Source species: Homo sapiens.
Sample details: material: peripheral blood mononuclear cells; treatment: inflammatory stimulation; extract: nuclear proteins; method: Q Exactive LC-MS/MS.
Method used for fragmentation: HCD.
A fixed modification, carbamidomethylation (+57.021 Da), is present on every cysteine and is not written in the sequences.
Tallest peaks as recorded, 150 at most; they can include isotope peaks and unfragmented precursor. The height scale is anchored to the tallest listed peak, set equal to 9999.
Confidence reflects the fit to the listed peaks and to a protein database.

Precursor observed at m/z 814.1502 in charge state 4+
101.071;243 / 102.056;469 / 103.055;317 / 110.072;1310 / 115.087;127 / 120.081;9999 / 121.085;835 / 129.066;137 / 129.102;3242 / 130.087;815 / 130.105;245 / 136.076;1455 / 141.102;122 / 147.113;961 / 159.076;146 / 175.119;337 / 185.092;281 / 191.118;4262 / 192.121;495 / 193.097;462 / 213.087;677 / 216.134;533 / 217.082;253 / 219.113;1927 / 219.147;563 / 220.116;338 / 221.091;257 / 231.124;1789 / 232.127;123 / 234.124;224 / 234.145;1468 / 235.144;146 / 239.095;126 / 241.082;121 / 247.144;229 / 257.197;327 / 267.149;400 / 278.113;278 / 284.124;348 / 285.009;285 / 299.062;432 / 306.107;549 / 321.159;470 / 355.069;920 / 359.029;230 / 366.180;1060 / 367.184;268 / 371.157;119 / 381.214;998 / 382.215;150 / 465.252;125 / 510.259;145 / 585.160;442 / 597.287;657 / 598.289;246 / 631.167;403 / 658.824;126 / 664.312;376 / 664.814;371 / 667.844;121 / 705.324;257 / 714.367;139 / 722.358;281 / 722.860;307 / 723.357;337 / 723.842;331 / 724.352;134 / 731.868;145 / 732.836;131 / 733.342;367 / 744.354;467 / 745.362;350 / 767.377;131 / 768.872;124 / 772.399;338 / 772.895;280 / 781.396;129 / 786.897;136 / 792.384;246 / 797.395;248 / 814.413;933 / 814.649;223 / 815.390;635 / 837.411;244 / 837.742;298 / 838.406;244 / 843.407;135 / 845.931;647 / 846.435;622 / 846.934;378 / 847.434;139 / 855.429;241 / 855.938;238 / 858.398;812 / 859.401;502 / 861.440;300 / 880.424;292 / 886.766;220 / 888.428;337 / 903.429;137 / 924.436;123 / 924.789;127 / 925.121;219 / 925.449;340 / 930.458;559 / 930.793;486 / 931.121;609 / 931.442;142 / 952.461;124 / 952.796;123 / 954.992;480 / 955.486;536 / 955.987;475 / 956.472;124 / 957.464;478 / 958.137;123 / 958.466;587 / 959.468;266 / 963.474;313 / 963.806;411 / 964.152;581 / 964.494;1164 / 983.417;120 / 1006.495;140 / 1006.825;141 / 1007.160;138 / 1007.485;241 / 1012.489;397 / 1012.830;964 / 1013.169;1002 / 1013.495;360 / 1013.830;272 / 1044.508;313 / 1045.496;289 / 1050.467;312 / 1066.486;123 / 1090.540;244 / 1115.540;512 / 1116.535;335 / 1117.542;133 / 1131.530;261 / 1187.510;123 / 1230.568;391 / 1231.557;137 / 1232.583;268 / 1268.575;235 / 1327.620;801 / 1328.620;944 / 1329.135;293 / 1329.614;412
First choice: AFFVQTCREEHKKKHPDASVNFSEFSK
Reliability: 99%
Formula: C145H217N41O43S; Theoretical neutral mass: 3252.5775 Da; Mass error: -1.8 ppm; Protein: High mobility group protein B1 (HMGB1, P09429); Position in protein: 17-43; Organism: Homo sapiens; Precursor neutral mass: 3252.572 Da
Assigned peaks:
ion	m/z
y1	147.113
y2	234.145
y3	381.214
y4	510.259
y5	597.287
y6	744.354
y7	858.398
y8	957.464
y9	1044.508
y10	1115.540
y11	1230.568
y12	1327.620
y12++	664.312
y13++	732.836
y23+++	930.458
y24+++	963.474
y24++++	722.860
y25+++	1012.489
b2	219.113
b3	366.180
b4	465.252
b10	1268.575
b12++	767.377
b21+++	837.411
b24+++	958.466
y1-H2O	129.102
y1-NH3	130.087
y2-H2O	216.134
y13-H2O++	723.842
b15-H2O++	954.992
a2	191.118
AS internal	159.076
PD-CO internal	185.092
PD internal	213.087
SE internal	217.082
FV internal	247.144
KK internal	257.197
PDA internal	284.124
PDAS internal	371.157
imm(Q)	101.071
imm(E)	102.056
imm(H)	110.072
imm(F)	120.081
imm(F) M+1	121.085
y1-H2O M+1	130.105
a2 M+1	192.121
b2 M+1	220.116
b3 M+1	367.184
y3 M+1	382.215
y5 M+1	598.289
y12++ M+1	664.814
y6 M+1	745.362
b21+++ M+1	837.742
y7 M+1	859.401
y23+++ M+1	930.793
y23+++ M+2	931.121
b15-H2O++ M+1	955.486
b15-H2O++ M+2	955.987
y24+++ M+1	963.806
y25+++ M+1	1012.830
y25+++ M+2	1013.169
y25+++ M+3	1013.495
y10 M+1	1116.535
y10 M+2	1117.542
y12 M+1	1328.620
y12 M+2	1329.614